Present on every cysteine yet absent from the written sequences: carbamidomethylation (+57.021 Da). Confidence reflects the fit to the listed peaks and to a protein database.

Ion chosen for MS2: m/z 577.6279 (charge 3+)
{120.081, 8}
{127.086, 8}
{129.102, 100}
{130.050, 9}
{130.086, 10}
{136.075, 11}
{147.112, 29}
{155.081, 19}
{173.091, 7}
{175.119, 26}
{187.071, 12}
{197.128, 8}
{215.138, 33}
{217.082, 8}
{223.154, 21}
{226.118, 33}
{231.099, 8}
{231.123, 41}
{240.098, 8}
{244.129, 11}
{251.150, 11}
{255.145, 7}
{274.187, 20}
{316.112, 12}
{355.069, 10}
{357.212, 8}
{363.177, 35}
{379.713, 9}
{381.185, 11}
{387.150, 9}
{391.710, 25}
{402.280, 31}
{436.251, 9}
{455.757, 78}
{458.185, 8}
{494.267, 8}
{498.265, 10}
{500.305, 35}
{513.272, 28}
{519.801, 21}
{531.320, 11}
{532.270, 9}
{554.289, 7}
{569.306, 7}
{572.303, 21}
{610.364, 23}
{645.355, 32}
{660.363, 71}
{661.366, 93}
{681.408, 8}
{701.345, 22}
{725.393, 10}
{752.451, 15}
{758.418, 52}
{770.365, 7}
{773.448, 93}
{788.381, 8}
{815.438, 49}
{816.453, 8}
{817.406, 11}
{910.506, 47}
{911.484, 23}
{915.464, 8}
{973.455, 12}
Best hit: KLDQSESQGPPQAFAK [confident]
Mods: none; Monoisotopic mass: 1729.8635 Da; Error: -0.9 ppm; Share of listed intensity explained: 31%; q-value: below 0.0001; Protein match: 26S proteasome non-ATPase regulatory subunit 9 (PSMD9, G7N617); Position in protein: 123-138; Taxon: Macaca mulatta; Precursor neutral mass: 1729.862 Da; Order not shown by the fragments: K1-D3, Q4-S5, P11-Q12, A13-A15
Matched peaks:
120.081	imm. F
129.102	y1-H2O
130.086	y1-NH3
147.112	y1
357.212	b3
379.713	y7++
436.251	y4
554.289	b5-H2O
572.303	b5
661.366	y6
701.345	b6
758.418	y7
770.365	b7-H2O
788.381	b7
815.438	y8
973.455	b9

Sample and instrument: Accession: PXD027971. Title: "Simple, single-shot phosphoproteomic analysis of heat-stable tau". Organisms in this study: Macaca mulatta and Rattus norvegicus. Sample conditions: material: dorsolateral prefrontal cortex; time: 28.6 years of age; age group: aged; extract: heat-stable fraction, total lysate (unenriched). The proteins were cleaved with trypsin. Spectra from Q Exactive.